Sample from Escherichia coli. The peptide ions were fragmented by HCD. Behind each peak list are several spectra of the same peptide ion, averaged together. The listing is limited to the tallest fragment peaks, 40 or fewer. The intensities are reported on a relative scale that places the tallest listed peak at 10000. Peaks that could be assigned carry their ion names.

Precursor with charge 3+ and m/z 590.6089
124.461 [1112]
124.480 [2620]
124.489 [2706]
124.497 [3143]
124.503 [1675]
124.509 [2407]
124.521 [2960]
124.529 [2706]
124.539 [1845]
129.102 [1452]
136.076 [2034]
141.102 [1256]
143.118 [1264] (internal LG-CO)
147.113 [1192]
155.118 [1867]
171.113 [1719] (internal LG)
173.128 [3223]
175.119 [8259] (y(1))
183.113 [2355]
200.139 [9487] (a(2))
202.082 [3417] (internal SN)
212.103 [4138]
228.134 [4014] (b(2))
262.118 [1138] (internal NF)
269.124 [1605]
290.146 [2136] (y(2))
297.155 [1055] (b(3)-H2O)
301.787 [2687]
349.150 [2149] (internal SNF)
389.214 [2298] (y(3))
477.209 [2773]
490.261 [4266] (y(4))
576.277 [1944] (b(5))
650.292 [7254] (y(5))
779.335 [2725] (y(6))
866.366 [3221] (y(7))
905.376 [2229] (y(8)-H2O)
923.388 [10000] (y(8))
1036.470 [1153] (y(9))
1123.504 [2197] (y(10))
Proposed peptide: NLSNFASLGSEC(+57.02)TVDR - 0.99
Calculated mass: 1768.8050 Da
Share of listed intensity explained: 61%
Order not fixed by the main ion series: N1-L2, S3-F5